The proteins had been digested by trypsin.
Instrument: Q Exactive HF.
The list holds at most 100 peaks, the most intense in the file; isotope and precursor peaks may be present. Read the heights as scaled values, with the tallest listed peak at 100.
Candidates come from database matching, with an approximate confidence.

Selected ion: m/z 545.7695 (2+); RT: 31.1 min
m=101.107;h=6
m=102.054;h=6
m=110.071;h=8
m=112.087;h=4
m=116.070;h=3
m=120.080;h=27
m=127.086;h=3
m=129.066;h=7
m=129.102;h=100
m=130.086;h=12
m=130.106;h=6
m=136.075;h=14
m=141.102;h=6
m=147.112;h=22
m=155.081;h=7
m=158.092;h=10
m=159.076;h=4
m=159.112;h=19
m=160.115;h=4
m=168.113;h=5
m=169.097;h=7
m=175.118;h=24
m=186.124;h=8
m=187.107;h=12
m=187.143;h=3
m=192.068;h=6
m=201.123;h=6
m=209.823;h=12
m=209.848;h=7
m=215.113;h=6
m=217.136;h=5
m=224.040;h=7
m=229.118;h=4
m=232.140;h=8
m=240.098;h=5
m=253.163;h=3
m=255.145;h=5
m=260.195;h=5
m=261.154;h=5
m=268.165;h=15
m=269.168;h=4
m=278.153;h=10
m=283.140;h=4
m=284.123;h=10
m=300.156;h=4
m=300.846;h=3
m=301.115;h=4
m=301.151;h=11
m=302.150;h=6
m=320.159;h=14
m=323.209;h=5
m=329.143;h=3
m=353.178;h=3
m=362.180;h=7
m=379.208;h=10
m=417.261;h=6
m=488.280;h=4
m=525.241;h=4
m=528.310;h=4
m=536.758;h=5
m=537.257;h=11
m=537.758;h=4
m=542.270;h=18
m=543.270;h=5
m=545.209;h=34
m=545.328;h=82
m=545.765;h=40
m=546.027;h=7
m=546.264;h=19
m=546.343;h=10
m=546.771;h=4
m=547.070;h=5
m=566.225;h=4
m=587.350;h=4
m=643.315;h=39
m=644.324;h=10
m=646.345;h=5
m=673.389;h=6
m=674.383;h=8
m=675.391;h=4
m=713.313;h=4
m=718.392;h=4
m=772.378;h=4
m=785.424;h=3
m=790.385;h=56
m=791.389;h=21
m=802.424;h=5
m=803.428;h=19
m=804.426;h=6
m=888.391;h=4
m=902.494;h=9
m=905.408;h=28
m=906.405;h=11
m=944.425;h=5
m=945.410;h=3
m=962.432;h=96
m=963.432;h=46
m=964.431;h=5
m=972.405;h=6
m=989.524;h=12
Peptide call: KGDFTYFGR
Confidence in the match: confident, 99%
Mods: none | Bonds covered: 8 of 8 | Precursor neutral mass: 1089.524 Da | Residues the ladder does not order: none
Assigned peaks:
- 101.107: a1
- 112.087: immonium R-NH3
- 120.080: immonium F
- 136.075: immonium Y
- 158.092: y1-NH3
- 168.113: b2-H2O
- 169.097: b2-NH3
- 175.118: y1
- 186.124: b2
- 215.113: y2-NH3
- 232.140: y2
- 283.140: b3-H2O
- 284.123: b3-NH3
- 301.151: b3
- 362.180: y3-NH3
- 379.208: y3
- 525.241: y4-NH3
- 536.758: parent-H2O++
- 537.257: parent-NH3++
- 537.758: parent-NH3++ M+1
- 542.270: y4
- 543.270: y4 M+1
- 545.765: parent++
- 546.264: parent++ M+1
- 546.771: parent++ M+2
- 643.315: y5
- 644.324: y5 M+1
- 772.378: y6-H2O
- 790.385: y6
- 791.389: y6 M+1
- 888.391: y7-NH3
- 905.408: y7
- 906.405: y7 M+1
- 944.425: y8-H2O
- 945.410: y8-NH3
- 962.432: y8
- 963.432: y8 M+1
- 964.431: y8 M+2